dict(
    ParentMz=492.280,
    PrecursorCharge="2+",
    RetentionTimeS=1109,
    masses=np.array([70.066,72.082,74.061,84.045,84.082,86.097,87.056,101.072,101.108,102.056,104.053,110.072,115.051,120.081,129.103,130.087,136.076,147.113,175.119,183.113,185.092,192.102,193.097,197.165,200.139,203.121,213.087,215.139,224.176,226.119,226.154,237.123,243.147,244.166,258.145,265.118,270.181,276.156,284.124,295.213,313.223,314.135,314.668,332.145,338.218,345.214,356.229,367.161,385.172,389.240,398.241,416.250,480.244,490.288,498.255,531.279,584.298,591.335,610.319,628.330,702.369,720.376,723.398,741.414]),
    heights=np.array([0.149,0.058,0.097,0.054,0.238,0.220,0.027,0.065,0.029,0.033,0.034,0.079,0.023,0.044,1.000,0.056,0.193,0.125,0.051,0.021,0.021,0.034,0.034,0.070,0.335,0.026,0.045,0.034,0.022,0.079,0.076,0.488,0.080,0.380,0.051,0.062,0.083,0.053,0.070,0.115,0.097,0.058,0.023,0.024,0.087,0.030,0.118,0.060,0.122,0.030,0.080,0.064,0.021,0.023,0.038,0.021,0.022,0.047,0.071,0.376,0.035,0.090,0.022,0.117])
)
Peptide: (carb)-AKLPDATPK (secure)
Modifications: carbamylation on the N-terminus; Formula: C43H74N12O14; Calculated monoisotopic mass: 982.5447 Da; Matched intensity: 59%; Observed mass: 982.545 Da; Residues the ladder does not order: none
Matched peaks: 147.11 = y1 | 244.17 = y2 | 345.21 = y3 | 416.25 = y4 | 531.28 = y5 | 628.33 = y6 | 314.67 = y6(2+) | 741.41 = y7 | 115.05 = b1 | 243.15 = b2 | 356.23 = b3 | 129.10 = y1-H2O | 130.09 = y1-NH3 | 226.15 = y2-H2O | 398.24 = y4-H2O | 610.32 = y6-H2O | 723.40 = y7-H2O | 226.12 = b2-NH3 | 338.22 = b3-H2O | 87.06 = a1 | 284.12 = internal PDA | 385.17 = internal PDAT | 70.07 = imm(P) | 74.06 = imm(T) | 84.08 = imm(K-NH3) | 86.10 = imm(L/I) | 101.11 = imm(K)

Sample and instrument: The sample derives from Homo sapiens. Experimental condition: material: lung tissue; clinical group: lung squamous cell carcinoma tumor; method: label-free LC-MS/MS, Q Exactive, basic reversed-phase fractionation; fraction: bRPLC fraction 03. Fragmentation method: HCD.